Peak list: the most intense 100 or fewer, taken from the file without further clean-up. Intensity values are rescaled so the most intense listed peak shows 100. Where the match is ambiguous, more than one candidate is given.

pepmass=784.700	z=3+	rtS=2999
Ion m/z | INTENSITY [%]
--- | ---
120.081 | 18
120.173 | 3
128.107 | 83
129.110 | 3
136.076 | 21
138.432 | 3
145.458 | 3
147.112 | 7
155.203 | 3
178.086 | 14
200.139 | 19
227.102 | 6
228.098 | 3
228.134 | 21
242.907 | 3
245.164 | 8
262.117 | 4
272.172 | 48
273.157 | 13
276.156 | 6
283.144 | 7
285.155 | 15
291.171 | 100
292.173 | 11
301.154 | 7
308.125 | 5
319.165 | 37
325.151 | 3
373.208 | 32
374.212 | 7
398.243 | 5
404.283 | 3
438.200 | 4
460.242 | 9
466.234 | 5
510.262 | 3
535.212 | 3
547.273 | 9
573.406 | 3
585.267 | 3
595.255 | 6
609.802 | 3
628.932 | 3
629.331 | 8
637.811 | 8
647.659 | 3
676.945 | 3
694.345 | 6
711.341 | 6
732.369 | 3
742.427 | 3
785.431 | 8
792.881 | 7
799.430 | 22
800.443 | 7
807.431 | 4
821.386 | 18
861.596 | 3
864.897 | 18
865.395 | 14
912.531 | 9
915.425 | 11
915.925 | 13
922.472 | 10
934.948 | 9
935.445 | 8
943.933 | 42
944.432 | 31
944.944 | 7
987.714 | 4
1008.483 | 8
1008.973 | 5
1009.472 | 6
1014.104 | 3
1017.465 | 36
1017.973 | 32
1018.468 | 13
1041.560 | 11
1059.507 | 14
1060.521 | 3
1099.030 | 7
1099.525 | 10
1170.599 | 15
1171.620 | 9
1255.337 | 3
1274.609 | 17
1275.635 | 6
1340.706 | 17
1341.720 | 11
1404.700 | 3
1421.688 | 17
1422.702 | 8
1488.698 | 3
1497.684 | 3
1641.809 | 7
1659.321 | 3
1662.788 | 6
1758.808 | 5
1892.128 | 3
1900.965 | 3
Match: [Acetyl]-LYFGTSGYFSQHDLFSSPEK - 0.99
PTMs: acetylation on the N-terminus | Formula: C110H150N24O34 | Theoretical neutral mass: 2351.0746 Da | Protein's organism: Homo sapiens | Measured neutral mass: 2351.078 Da
Peaks accounted for: y(1) (147.112); y(2) (276.156); y(3) (373.208); y(4) (460.242); y(5) (547.273); y(6) (694.345); y(7) (807.431); y(8) (922.472); y(9) (1059.507); y(11) (1274.609); y(11)^2 (637.811); y(12) (1421.688); y(13)^2 (792.881); y(14)^2 (821.386); y(15)^2 (864.897); y(16)^2 (915.425); y(17)^2 (943.933); y(18)^2 (1017.465); b(2) (319.165); b(3) (466.234); b(6) (711.341); y(18)-H2O^2 (1008.483); b(2)-H2O (301.154); a(1) (128.107); a(2) (291.171); int(PE) (227.102); int(SGY) (308.125); imm F (120.081); imm Y (136.076); a(1) M+1 (129.110); a(2) M+1 (292.173); y(3) M+1 (374.212); y(15)^2 M+1 (865.395); y(16)^2 M+1 (915.925); y(17)^2 M+1 (944.432); y(18)^2 M+1 (1017.973); y(18)^2 M+2 (1018.468); y(12) M+1 (1422.702)

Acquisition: organism=Homo sapiens. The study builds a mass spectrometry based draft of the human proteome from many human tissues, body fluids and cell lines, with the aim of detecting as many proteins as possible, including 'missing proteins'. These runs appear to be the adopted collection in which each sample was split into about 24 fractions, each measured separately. The digesting enzyme was trypsin. The fragmentation method was HCD.